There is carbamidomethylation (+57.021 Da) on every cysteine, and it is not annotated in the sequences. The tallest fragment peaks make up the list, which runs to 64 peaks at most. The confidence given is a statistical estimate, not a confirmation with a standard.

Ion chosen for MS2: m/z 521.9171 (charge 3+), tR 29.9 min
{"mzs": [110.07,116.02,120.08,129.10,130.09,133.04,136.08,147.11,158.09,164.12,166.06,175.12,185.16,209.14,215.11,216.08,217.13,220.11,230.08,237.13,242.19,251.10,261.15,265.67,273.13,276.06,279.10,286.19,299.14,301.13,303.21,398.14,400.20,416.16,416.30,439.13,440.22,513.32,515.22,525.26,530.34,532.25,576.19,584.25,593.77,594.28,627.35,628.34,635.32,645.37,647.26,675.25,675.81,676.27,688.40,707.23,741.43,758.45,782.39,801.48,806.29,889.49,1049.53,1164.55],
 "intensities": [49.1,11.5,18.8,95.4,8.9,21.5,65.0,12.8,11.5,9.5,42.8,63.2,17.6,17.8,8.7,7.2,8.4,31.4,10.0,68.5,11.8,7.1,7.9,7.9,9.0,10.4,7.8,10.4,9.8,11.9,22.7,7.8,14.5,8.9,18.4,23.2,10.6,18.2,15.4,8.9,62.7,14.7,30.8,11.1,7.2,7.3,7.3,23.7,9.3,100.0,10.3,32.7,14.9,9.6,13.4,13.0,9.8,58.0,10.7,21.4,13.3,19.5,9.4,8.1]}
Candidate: VHYDCMLDNLKR [firm, 99%]
Modifications: only the fixed ones | Theoretical neutral mass: 1562.7334 Da | Precursor error: -2.5 ppm | Explained intensity: 67% | Bonds covered: 10 of 11 | Neutral mass: 1562.729 Da | Residues the ladder does not order: V1-H2
Peak labels: 645.37 is y5+; 237.13 is b2+; 136.08 is Imm-Y; 175.12 is y1+; 530.34 is y4+; 758.45 is y6+; 110.07 is Imm-H; 675.25 is b5+; 576.19 is internal HYDC; 628.34 is y5-NH3+; 439.13 is internal YDC; 303.21 is y2+; 133.04 is Imm-C(cam); 889.49 is y7+; 416.30 is y3+; 513.32 is y4-NH3+; 209.14 is a2+; 515.22 is b4+; 400.20 is b3+; 806.29 is b6+; 301.13 is internal HY; 242.19 is internal LK; 158.09 is y1-NH3+; 276.06 is internal DC; 286.19 is y2-NH3+; 647.26 is a5+; 230.08 is internal DN; 741.43 is y6-NH3+; 1049.53 is y8+; 273.13 is internal HY-CO; 416.16 is internal HYD; 525.26 is y8++; 1164.55 is y9+; 265.67 is y4++; 279.10 is internal YD; 627.35 is y5-H2O+; 251.10 is internal YD-CO

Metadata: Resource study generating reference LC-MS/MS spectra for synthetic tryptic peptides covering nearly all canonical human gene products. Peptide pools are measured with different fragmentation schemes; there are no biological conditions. Conditions of this sample: run type: standard. These are HCD spectra. These are synthetic peptides, not a digest.